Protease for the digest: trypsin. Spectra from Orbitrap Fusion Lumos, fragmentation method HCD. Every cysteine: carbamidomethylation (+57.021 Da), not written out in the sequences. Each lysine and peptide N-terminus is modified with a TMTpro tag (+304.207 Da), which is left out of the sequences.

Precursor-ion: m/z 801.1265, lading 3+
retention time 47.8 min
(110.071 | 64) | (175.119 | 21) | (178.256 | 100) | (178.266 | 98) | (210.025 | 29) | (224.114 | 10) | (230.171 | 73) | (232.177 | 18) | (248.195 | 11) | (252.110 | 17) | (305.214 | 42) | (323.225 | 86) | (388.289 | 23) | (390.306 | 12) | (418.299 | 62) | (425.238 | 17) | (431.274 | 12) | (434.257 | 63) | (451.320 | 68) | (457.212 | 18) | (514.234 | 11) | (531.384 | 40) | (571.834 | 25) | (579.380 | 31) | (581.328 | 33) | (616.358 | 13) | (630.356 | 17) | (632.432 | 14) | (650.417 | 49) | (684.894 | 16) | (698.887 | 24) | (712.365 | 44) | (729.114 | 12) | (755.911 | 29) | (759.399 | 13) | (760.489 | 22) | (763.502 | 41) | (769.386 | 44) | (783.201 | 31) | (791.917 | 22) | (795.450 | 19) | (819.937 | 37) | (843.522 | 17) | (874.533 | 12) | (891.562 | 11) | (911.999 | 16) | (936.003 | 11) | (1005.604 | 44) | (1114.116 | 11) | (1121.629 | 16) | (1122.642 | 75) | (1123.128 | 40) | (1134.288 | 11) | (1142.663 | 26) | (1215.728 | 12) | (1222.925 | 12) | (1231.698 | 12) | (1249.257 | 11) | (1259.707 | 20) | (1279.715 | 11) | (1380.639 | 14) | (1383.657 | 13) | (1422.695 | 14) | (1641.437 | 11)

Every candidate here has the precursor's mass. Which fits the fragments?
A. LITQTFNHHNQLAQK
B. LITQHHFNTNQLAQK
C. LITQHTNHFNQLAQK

LITQTFNHHNQLAQK, choice A. The b and y ion matches total 21 for A, 15 for B and 15 for C.

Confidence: near certain
Peak annotations: 451.320 is y1, 579.380 is y2, 650.417 is y3, 763.502 is y4, 891.562 is y5, 1005.604 is y6, 1142.663 is y7, 571.834 is y7++, 1279.715 is y8, 936.003 is y13++, 418.299 is b1, 531.384 is b2, 632.432 is b3, 760.489 is b4, 1122.642 is b7, 1259.707 is b8, 630.356 is b8++, 698.887 is b9++, 755.911 is b10++, 819.937 is b11++, 911.999 is b13++, 874.533 is y5-NH3, 843.522 is b5-H2O, 390.306 is a1, 795.450 is parent-NH3+++, 224.114 is int. NH-CO, 252.110 is int. NH, 110.071 is immonium H, 305.214 is cleaved tag